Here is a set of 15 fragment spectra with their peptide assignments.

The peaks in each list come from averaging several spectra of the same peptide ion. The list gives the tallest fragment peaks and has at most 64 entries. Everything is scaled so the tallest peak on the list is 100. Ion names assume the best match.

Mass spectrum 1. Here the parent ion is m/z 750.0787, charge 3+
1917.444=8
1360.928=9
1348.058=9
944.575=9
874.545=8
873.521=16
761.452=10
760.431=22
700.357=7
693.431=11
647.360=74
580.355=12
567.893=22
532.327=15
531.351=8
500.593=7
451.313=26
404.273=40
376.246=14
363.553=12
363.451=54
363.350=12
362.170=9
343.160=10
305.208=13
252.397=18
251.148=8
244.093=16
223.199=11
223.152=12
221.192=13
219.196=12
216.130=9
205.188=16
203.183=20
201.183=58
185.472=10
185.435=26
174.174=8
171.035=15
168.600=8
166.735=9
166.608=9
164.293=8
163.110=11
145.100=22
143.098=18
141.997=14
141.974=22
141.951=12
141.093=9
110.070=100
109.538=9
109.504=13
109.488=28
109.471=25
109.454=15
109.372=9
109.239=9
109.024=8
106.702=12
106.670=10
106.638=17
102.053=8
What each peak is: 451.313: y_1 +K(itraq8), 580.355: y_2 +E, 693.431: y_3 +L, 404.273: b_1 +(itraq8)-V, 532.327: b_2 +Q, 647.360: b_3 +D, 760.431: b_4 +L, 873.521: b_5 +L, 944.575: b_6 +A, 102.053: E immonium, 110.070: H immonium, 305.208: intact tag
Interpretation: (itraq8)-VQDLLAQC(cam)GEHLEK(itraq8) (secure)

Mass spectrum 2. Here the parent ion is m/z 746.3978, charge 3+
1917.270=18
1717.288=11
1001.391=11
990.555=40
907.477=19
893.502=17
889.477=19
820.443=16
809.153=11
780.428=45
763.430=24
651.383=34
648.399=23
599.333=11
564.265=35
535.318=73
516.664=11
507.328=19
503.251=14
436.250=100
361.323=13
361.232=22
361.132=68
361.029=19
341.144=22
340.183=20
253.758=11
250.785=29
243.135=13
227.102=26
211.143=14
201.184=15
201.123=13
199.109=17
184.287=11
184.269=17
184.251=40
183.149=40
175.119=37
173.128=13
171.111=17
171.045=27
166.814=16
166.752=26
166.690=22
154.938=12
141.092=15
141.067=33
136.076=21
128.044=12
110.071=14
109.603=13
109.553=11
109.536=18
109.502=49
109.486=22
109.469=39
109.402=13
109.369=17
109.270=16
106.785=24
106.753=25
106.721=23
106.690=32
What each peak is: 175.119: y_1 +R, 651.383: y_5, 780.428: y_6 +E, 893.502: y_7 +I, 990.555: y_8 +P, 436.250: b_1 +(itraq8)-M, 535.318: b_2 +V, 648.399: b_3 +L, 763.430: b_4 +D, 820.443: b_5 +G, 907.477: b_6 +S, 889.477: b_6-H2O, 507.328: a_2, 340.183: int. PIE, 341.144: int. PEN, 503.251: int. PIEY, 136.076: Y immonium
Interpretation: (itraq8)-MVLDGSPENPIEYITVR (secure)

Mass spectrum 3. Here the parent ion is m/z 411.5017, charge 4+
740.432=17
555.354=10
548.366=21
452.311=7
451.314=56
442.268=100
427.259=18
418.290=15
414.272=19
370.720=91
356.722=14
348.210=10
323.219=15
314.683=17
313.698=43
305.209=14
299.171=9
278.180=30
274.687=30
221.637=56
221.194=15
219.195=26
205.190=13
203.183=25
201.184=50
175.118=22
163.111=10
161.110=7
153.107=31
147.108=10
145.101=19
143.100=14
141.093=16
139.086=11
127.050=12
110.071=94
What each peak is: 451.314: y_1 +K(itraq8), 548.366: y_2 +P, 274.687: y_2++, 442.268: b_1 +(itraq8)-H, 221.637: b_1++, 555.354: b_2 +I, 278.180: b_2++, 313.698: b_3++ +A, 740.432: b_4 +N, 370.720: b_4++, 427.259: b_5++ +L, 414.272: a_1, 299.171: int. IAN, 110.071: H immonium, 305.209: intact tag, 452.311: y_1 13C
Interpretation: (itraq8)-HIANLAGNPK(itraq8) (secure)

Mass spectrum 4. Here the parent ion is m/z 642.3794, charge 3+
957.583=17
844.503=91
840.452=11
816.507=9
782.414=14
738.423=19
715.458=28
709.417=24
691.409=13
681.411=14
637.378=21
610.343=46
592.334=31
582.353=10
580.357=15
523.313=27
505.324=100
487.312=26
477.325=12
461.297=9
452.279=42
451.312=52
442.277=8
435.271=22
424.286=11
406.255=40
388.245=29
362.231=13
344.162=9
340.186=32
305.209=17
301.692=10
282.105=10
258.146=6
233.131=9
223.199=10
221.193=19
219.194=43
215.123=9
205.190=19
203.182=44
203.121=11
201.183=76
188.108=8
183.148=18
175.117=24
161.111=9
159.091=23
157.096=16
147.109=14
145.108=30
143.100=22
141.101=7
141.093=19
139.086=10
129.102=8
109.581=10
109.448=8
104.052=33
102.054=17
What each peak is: 451.312: y_1 +K(itraq8), 580.357: y_2 +E, 637.378: y_3 +G, 738.423: y_4 +T, 406.255: b_1 +(itraq8)-T, 505.324: b_2 +V, 715.458: b_4 +PL, 844.503: b_5 +E, 957.583: b_6 +I, 487.312: b_2-H2O, 477.325: a_2, 816.507: a_5, 258.146: int. VTG, 340.186: int. PLE, 102.054: E immonium, 104.052: M immonium, 305.209: intact tag
Interpretation: (itraq8)-TVPLEIMVTGEK(itraq8) (secure)

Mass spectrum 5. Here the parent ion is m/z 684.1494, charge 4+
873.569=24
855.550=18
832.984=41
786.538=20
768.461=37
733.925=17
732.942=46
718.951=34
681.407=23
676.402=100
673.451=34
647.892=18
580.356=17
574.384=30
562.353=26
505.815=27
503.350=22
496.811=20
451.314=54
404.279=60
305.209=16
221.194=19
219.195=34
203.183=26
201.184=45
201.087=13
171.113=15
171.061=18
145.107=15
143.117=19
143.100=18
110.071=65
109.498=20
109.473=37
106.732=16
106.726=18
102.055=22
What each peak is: 451.314: y_1 +K(itraq8), 580.356: y_2 +E, 681.407: y_3 +T, 404.279: b_1 +(itraq8)-V, 503.350: b_2 +V, 574.384: b_3 +A, 673.451: b_4 +V, 786.538: b_5 +L, 873.569: b_6 +S, 505.815: b_7++ +H, 562.353: b_8++ +L, 647.892: b_11++ +GGG, 676.402: b_12++ +G, 732.942: b_13++ +L, 768.461: b_14++ +A, 832.984: b_15++ +E, 855.550: b_6-H2O, 496.811: b_7-H2O++, 143.117: int. VA-CO, 171.113: int. VA, 201.087: int. AE, 102.055: E immonium, 110.071: H immonium, 305.209: intact tag
Interpretation: (itraq8)-VVAVLSHLGGGGLAEFAVATEK(itraq8) (secure)

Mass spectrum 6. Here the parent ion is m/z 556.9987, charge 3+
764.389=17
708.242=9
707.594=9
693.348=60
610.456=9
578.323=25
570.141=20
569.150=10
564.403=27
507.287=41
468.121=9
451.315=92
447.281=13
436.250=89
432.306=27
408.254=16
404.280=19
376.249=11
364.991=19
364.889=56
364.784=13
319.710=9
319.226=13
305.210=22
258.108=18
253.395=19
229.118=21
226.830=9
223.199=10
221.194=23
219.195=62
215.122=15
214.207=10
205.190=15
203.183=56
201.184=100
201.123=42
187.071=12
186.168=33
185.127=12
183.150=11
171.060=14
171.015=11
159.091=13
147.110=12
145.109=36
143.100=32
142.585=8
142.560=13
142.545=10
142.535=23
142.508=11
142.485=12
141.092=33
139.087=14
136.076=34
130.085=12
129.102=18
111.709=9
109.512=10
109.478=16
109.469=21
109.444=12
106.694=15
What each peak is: 451.315: y_1 +K(itraq8), 564.403: y_2 +L, 436.250: b_1 +(itraq8)-M, 507.287: b_2 +A, 578.323: b_3 +A, 693.348: b_4 +D, 764.389: b_5 +A, 408.254: a_1, 258.108: int. AAD, 305.210: intact tag
Interpretation: (itraq8)-MAADAIDLLK(itraq8) (secure)

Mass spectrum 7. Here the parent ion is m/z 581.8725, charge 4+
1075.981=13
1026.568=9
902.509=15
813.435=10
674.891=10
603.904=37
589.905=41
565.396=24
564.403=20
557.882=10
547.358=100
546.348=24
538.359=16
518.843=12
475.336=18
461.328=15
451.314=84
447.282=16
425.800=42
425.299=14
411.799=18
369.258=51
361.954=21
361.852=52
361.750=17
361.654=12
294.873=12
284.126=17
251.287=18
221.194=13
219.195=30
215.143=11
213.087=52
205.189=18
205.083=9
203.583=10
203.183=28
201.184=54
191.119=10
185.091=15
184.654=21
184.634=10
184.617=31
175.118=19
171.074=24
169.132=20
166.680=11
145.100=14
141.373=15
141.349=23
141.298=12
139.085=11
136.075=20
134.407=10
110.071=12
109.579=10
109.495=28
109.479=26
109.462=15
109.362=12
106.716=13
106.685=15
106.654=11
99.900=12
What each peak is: 451.314: y_1 +K(itraq8), 564.403: y_2 +L, 369.258: b_1++ +(itraq8)-K(itraq8), 425.800: b_2++ +L, 475.336: b_3++ +V, 518.843: b_4++ +S, 547.358: b_5++ +G, 603.904: b_6++ +L, 538.359: b_5-H2O++, 284.126: int. PDA
Interpretation: (itraq8)-K(itraq8)LVSGLIPDAGTLK(itraq8) (secure)

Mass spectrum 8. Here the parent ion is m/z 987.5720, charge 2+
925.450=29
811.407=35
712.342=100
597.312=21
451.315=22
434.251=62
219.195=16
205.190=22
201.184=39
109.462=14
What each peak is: 451.315: y_1 +K(itraq8), 434.251: b_1 +(itraq8)-E, 597.312: b_2 +Y, 712.342: b_3 +D, 811.407: b_4 +V, 925.450: b_5 +N
Interpretation: (itraq8)-EYDVNTAISLLK(itraq8) (secure)

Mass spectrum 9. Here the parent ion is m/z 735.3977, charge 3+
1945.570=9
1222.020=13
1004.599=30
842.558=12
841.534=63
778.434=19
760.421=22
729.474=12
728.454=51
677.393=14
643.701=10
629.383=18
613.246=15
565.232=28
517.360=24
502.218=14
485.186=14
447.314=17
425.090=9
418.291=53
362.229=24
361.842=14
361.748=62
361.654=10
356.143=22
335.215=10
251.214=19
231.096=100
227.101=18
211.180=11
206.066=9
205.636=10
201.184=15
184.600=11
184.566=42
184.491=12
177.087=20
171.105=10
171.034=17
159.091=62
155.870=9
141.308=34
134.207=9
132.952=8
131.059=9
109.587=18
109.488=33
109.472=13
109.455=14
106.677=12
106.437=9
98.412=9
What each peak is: 177.087: y_2 +SA, 418.291: b_1 +(itraq8)-L, 517.360: b_2 +V, 677.393: b_3 +C(cam), 778.434: b_4 +T, 1004.599: b_6 +LL, 760.421: b_4-H2O
Interpretation: (itraq8)-LVC(cam)TLLPEEEQVAAAVSA (probable)

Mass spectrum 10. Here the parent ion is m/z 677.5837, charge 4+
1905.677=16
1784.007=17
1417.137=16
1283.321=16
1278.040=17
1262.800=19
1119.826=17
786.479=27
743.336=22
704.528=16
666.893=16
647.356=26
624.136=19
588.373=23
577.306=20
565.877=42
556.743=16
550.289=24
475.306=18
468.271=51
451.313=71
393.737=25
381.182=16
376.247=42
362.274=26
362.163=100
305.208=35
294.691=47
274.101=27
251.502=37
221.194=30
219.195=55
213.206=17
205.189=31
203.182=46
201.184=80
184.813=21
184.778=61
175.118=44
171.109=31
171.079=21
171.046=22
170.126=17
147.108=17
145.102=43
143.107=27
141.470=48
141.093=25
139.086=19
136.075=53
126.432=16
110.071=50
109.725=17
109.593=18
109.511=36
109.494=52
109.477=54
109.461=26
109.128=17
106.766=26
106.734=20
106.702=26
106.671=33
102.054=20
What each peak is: 451.313: y_1 +K(itraq8), 588.373: y_2 +H, 294.691: y_2++, 786.479: y_4 +PT, 393.737: y_4++, 468.271: b_1 +(itraq8)-Y, 743.336: b_3 +C(cam)D, 102.054: E immonium, 110.071: H immonium, 136.075: Y immonium, 305.208: intact tag
Interpretation: (itraq8)-YC(cam)DGSSFTGDIEAVDPTHK(itraq8) (probable)

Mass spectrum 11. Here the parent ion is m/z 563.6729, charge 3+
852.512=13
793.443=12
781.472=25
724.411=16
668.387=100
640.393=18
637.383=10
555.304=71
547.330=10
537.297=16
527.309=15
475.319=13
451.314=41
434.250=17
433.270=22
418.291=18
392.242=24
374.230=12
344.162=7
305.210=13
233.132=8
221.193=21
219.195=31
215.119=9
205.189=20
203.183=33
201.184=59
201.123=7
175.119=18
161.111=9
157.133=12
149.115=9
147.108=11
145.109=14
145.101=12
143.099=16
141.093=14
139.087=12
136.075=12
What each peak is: 451.314: y_1 +K(itraq8), 637.383: y_3 +GE, 724.411: y_4 +S, 392.242: b_1 +(itraq8)-S, 555.304: b_2 +Y, 668.387: b_3 +L, 781.472: b_4 +I, 852.512: b_5 +A, 537.297: b_2-H2O, 527.309: a_2, 640.393: a_3, 201.123: int. IS, 136.075: Y immonium, 305.210: intact tag
Interpretation: (itraq8)-SYLIAISGEK(itraq8) (secure)

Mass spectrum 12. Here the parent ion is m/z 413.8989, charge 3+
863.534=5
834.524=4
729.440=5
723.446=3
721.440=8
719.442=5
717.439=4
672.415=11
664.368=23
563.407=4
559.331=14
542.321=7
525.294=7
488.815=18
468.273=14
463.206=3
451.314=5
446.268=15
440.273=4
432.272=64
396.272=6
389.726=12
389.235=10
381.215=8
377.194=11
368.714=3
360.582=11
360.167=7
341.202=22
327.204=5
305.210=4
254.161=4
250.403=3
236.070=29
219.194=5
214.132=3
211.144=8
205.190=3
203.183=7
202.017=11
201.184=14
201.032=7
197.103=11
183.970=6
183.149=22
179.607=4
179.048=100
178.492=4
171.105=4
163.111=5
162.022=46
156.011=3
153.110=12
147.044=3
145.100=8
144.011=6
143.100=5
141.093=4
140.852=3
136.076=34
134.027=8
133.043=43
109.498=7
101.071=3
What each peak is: 179.048: y_1 +C(cam), 236.070: y_2 +G, 468.273: b_1 +(itraq8)-Y, 525.294: b_2 +G, 341.202: b_3++ +R, 389.726: b_4++ +P, 446.268: b_5++ +L, 664.368: b_3-NH3, 381.215: b_4-NH3++, 133.043: C(cam) immonium, 136.076: Y immonium, 305.210: intact tag
Interpretation: (itraq8)-YGRPLLGC(cam) (secure)

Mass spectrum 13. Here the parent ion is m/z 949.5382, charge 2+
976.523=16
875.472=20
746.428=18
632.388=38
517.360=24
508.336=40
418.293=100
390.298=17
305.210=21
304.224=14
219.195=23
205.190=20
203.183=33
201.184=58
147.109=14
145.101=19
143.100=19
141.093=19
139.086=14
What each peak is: 508.336: y_2 +GK(itraq8), 418.293: b_1 +(itraq8)-I, 517.360: b_2 +V, 632.388: b_3 +D, 746.428: b_4 +N, 875.472: b_5 +E, 976.523: b_6 +T, 390.298: a_1, 305.210: intact tag
Interpretation: (itraq8)-IVDNETISVDGK(itraq8) (secure)

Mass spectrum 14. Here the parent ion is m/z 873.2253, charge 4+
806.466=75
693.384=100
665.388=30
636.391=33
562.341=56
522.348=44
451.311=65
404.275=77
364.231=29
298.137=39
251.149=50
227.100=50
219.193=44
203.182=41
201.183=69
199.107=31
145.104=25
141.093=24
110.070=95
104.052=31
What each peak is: 451.311: y_1 +K(itraq8), 522.348: y_2 +A, 636.391: y_3 +N, 404.275: b_1 +(itraq8)-V, 562.341: b_3 +TG, 693.384: b_4 +M, 806.466: b_5 +L, 665.388: a_4, 199.107: int. PE-CO, 227.100: int. PE, 251.149: int. LH, 298.137: int. PEA, 364.231: int. LHL, 104.052: M immonium, 110.070: H immonium
Interpretation: (itraq8)-VTGMLLEMDQTEVLHLLESPEALNAK(itraq8) (probable)

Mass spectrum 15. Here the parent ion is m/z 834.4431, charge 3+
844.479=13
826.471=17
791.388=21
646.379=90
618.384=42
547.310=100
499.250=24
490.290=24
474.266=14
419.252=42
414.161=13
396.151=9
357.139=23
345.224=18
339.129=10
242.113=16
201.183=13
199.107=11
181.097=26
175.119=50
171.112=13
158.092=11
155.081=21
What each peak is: 175.119: y_1 +R, 345.224: y_3 +AV, 474.266: y_4 +E, 791.388: y_7 +STE, 419.252: b_1 +(itraq8)-N, 490.290: b_2 +A, 547.310: b_3 +G, 646.379: b_4 +V, 844.479: b_6 +PT, 158.092: y_1-NH3, 826.471: b_6-H2O, 618.384: a_4, 155.081: int. PG, 171.112: int. GL, 181.097: int. PT-H2O, 199.107: int. PT, 242.113: int. PGS, 357.139: int. PGSD, 414.161: int. PGSDG
Interpretation: (itraq8)-NAGVPTVPGSDGLLQSTEEAVR (probable)

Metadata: The sample was sourced from Arabidopsis thaliana. Fragmentation type: HCD.